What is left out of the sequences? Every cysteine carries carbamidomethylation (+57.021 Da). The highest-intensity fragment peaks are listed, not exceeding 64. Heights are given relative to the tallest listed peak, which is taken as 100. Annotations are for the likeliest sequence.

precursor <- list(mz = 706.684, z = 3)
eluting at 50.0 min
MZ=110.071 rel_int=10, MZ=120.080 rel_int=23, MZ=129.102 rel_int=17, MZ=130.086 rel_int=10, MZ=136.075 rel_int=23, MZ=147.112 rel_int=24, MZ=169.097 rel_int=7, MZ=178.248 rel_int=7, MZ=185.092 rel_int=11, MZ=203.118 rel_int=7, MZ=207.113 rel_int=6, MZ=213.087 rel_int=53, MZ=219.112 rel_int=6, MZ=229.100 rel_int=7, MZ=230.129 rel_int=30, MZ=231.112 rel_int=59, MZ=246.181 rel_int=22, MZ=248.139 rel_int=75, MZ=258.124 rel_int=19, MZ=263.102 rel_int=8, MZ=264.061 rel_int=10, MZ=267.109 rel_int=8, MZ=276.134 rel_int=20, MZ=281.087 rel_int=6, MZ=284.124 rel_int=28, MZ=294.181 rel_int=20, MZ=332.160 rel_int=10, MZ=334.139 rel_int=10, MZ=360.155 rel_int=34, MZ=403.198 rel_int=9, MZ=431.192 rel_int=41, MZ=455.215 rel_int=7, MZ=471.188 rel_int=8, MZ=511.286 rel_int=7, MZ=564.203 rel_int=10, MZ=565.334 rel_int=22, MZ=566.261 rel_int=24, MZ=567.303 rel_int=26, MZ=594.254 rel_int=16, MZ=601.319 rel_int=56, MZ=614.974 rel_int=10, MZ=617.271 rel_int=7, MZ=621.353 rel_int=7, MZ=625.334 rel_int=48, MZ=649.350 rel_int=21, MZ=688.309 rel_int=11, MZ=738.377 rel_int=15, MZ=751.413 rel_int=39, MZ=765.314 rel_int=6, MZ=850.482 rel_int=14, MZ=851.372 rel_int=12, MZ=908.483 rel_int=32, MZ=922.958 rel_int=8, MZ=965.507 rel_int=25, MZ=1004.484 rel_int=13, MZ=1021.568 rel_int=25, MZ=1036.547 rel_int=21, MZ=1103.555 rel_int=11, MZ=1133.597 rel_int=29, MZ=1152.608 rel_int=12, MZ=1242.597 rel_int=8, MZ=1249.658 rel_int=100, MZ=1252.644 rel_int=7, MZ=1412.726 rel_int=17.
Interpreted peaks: 147.112 = y1 | 246.181 = y2 | 601.319 = y5 | 738.377 = y6 | 908.483 = y8 | 1021.568 = y9 | 511.286 = y9^2 | 1152.608 = y10 | 1249.658 = y11 | 625.334 = y11^2 | 1412.726 = y12 | 614.974 = y16^3 | 276.134 = b2 | 129.102 = y1-H2O | 130.086 = y1-NH3 | 258.124 = b2-H2O | 471.188 = b4-NH3 | 617.271 = b5-H2O | 688.309 = b6-H2O | 851.372 = b7-H2O | 248.139 = a2 | 185.092 = int. PD-CO | 213.087 = int. PD | 219.112 = int. FA | 229.100 = int. PM | 263.102 = int. DF | 332.160 = int. AYP | 334.139 = int. DFA | 360.155 = int. FPD | 431.192 = int. PDFA | 455.215 = int. PEEV | 594.254 = int. PDFAY | 649.350 = int. PMLGLH | 110.071 = H immonium | 120.080 = F immonium | 136.075 = Y immonium
First choice: QFPDFAYPMLGLHPEEVK, probability 99%
PTMs: none
Formula: C100H144N22O27S
Share of listed intensity explained: 64%
Bonds covered: 10 of 17
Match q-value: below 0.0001
Observed mass: 2117.030 Da
Residues whose order the peaks leave open: Q1-F2, P3-A6, G11-L12, P14-E16

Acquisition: Sample origin: Prevotella intermedia ATCC 25611 = DSM 20706. Sample conditions: strain: ATCC 25611. Digest: trypsin. Spectra from Orbitrap Fusion Lumos.